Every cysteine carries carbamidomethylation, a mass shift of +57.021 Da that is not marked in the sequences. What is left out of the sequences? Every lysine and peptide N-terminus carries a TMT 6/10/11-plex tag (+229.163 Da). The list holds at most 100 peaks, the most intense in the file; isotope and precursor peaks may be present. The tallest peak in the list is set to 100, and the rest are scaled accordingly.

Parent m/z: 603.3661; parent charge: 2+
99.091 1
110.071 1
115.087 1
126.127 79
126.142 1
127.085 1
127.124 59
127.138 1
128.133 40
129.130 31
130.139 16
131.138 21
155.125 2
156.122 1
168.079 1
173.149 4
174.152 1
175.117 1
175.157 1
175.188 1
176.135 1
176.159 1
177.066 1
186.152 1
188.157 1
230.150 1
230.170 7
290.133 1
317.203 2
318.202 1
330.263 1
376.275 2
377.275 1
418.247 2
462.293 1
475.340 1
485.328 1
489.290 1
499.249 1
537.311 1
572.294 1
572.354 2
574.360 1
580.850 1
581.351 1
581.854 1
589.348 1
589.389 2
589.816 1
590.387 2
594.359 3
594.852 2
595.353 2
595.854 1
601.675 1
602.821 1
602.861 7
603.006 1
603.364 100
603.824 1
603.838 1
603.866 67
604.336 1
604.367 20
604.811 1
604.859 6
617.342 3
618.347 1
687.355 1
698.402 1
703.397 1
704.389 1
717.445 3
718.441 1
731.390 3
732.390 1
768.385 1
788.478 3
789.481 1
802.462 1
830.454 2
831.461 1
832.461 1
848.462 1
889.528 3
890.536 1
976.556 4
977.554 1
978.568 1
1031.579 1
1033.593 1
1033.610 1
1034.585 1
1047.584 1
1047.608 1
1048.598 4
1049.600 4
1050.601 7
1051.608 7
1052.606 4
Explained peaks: 376.28 (y1 +K); 475.34 (y2 +V); 589.39 (y3 +N); 717.45 (y4 +Q); 788.48 (y5 +A); 889.53 (y6 +T); 317.20 (b1 +S); 418.25 (b2 +T); 489.29 (b3 +A); 617.34 (b4 +Q); 731.39 (b5 +N); 830.45 (b6 +V); 572.35 (y3-17); 589.35 (a4); 703.40 (a5); 802.46 (a6); 594.36 (prec-18(2+)); 594.85 (prec-17(2+)); 603.36 (prec(2+)); 230.17 (intact tag); 126.13 (reporter ion); 127.12 (reporter ion); 127.14 (reporter ion); 128.13 (reporter ion); 129.13 (reporter ion); 130.14 (reporter ion); 131.14 (reporter ion); 590.39 (y3 13C); 595.35 (prec-17(2+) 13C); 595.85 (prec-17(2+) 13C2); 603.87 (prec(2+) 13C); 604.37 (prec(2+) 13C2); 618.35 (b4 13C); 732.39 (b5 13C); 789.48 (y5 13C); 831.46 (b6 13C); 832.46 (b6 13C2); 890.54 (y6 13C)
Proposed peptides:
#1 STAQNVK: secure, 98%
Elemental formula: C46[13C]8H94N12[15N]2O16 | Calculated monoisotopic mass: 1204.7181 Da | Share of listed intensity explained: 86% | Observed mass: 1204.718 Da | Cleavage: one end was not made by the enzyme

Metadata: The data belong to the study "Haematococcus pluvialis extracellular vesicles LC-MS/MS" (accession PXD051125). The study profiles the proteins of extracellular vesicles isolated from the culture medium of the microalga Haematococcus pluvialis at three growth stages (green vegetative motile, green nonmotile, red nonmotile cyst), grown under high light and sodium acetate stress. Two biological replicates per stage were TMT-labelled, pooled, and fractionated by HPLC before LC-MS/MS. Sample details: organism: Haematococcus pluvialis; material: extracellular vesicles from culture medium; treatment: high light (350 µmol/m2/s) and sodium acetate (45 mM) stress; extract: exosome protein extraction kit, tryptic peptides; method: TMT labelling, HPLC fractionation, LC-MS/MS. Enzyme used for proteolysis: trypsin.